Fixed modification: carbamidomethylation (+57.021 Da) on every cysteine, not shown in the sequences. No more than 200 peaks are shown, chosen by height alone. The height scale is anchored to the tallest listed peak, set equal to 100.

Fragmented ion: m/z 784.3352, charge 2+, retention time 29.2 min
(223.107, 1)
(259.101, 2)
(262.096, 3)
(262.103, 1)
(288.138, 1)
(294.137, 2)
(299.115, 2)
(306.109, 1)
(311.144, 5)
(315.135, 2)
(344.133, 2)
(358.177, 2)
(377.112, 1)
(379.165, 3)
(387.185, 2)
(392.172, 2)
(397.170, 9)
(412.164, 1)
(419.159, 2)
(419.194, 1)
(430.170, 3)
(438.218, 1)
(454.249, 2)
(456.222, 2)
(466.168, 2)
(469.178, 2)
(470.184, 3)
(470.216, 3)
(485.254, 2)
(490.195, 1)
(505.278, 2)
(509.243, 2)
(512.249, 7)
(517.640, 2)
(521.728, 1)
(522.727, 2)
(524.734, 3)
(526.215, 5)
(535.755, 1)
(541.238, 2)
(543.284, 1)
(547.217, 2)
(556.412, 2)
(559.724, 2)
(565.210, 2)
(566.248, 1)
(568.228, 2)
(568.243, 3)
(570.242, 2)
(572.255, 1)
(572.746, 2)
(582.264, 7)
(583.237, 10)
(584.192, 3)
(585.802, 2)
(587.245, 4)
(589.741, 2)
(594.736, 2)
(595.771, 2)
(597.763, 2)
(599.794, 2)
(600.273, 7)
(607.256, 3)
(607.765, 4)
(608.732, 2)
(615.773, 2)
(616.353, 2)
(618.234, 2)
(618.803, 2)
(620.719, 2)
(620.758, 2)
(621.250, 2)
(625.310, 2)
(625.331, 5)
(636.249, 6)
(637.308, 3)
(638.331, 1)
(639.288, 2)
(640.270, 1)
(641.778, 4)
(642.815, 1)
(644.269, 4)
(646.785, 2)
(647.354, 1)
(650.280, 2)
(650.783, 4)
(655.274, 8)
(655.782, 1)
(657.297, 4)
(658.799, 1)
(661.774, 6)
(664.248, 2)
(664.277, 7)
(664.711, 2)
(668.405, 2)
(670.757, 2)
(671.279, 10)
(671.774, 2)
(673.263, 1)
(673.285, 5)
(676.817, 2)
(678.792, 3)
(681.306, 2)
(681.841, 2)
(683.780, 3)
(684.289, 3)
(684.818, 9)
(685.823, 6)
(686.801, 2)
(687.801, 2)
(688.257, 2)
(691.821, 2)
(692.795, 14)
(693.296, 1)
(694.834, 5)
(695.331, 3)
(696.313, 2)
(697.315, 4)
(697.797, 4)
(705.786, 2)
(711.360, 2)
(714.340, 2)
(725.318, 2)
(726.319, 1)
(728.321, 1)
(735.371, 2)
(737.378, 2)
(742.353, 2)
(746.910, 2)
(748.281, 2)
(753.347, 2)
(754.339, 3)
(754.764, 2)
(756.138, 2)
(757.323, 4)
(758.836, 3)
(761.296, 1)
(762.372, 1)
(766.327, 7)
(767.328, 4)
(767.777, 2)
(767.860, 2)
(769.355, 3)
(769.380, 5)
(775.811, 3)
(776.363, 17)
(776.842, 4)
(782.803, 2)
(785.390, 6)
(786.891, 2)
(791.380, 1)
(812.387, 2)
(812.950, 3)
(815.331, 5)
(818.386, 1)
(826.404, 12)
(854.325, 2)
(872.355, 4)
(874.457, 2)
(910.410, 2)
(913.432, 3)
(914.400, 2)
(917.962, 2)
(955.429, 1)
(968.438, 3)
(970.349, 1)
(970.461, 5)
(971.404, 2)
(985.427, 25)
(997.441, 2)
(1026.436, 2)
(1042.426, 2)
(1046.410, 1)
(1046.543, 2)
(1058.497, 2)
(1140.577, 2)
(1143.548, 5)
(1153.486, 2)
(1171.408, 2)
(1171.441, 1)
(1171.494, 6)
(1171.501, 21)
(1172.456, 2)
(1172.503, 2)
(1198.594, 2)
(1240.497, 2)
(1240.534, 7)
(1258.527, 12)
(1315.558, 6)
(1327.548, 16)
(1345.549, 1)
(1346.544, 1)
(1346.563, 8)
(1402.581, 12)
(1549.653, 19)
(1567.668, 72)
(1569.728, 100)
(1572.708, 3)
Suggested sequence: SSSSGQHGSGLGESSGF
Certainty: high, 99%
Other possibilities: nothing close
Monoisotopic mass: 1566.6546 Da | From protein: Hornerin (HRNR, Q86YZ3) | Stretches of unproven order: S4-H7, G8-S9
Fragment ions:
mz,ion
223.107,y2
262.103,b3
379.165,y4-H2O
387.185,internal LGES
397.170,y4
521.728,b12^2+
526.215,y5
572.746,y12-H2O^2+
583.237,y6
620.758,b14-H2O^2+
621.250,b14-NH3^2+
664.277,b15-H2O^2+
671.279,b7
673.285,b15^2+
692.795,b16-H2O^2+
693.296,b16-H2O^2+ isotope
696.313,y7
697.315,y15^2+
753.347,y8
775.811,prec-NH3^2+
815.331,b9
854.325,b10-H2O
872.355,b10
985.427,b11
1153.486,b13-H2O
1171.501,b13
1172.503,b13 isotope
1240.534,b14-H2O
1258.527,b14
1327.548,b15-H2O
1345.549,b15
1346.544,b15 isotope
1402.581,b16
1567.668,prec

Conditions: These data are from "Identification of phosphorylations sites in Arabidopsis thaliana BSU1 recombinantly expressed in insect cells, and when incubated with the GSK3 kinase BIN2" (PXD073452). The analysed material came from Arabidopsis thaliana. Digested with chymotrypsin.